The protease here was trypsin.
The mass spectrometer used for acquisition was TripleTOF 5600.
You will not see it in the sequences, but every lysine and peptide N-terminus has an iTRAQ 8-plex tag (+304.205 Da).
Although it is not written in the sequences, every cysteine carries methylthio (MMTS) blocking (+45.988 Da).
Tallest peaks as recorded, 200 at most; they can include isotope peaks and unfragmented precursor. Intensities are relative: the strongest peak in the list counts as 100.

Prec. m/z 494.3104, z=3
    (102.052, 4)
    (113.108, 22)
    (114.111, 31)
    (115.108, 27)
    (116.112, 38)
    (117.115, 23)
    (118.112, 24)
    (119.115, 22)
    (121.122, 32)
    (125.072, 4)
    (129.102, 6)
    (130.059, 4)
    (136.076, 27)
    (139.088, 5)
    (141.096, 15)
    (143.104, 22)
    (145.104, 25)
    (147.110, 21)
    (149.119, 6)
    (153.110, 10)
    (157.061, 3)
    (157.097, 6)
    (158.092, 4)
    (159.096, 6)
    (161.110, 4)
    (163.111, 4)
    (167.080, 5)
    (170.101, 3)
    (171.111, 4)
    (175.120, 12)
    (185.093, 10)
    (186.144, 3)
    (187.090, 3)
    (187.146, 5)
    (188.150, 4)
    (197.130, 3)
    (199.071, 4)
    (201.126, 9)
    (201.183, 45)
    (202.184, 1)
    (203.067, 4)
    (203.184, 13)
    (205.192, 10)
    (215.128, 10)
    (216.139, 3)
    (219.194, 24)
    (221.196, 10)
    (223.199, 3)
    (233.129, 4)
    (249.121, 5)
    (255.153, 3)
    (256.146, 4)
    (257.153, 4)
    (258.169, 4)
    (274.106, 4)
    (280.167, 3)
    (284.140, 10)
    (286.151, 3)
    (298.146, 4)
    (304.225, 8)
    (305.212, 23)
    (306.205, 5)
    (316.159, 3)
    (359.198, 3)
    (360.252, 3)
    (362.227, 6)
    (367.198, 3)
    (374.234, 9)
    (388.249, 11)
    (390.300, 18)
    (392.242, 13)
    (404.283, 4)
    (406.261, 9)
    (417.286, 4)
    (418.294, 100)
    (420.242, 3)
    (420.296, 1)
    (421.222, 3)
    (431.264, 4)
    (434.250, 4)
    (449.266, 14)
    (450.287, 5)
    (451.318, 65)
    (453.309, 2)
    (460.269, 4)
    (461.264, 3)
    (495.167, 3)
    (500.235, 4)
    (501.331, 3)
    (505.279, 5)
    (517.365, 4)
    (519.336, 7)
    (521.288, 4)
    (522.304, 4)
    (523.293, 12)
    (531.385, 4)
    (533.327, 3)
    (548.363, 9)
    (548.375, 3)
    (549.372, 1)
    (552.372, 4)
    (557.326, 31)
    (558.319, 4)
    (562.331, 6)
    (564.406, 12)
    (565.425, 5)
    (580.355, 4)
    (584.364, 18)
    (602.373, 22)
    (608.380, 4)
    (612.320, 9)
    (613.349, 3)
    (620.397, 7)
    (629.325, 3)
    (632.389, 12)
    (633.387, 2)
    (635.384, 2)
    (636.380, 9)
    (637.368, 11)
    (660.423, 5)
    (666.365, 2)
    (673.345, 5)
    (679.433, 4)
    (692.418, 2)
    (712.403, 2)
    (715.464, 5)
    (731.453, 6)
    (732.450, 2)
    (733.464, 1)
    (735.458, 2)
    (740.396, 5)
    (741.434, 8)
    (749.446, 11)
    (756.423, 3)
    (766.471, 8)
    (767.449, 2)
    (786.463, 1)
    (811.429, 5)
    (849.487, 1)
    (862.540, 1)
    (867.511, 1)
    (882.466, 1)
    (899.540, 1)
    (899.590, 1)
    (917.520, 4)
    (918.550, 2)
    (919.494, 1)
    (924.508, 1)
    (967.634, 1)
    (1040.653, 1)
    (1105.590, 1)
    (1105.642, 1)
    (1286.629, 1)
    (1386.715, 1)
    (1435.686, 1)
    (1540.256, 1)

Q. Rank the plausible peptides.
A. IPSISDLK (98%)

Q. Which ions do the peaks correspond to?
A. 418.294 b1, 451.318 y1, 116.112 reporter ion, 121.122 reporter ion, 114.111 reporter ion, 115.108 reporter ion, 118.112 reporter ion, 305.212 cleaved tag, 117.115 reporter ion, 119.115 reporter ion, 602.373 b3, 113.108 reporter ion, 584.364 b3-H2O, 390.300 a1, 564.406 y2, 749.446 y4-NH3, 766.471 y4, 715.464 b4, 679.433 y3, 431.264 y5-H2O++, 500.235 int PSISD, 917.520 b6

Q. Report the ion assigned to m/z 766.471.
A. m/z 766.471 corresponds to y4, i.e. the last 4 residues (SDLK), charge 1+.

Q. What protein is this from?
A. Elongation factor G, mitochondrial (GFM1, Q96RP9), residues 273 to 280.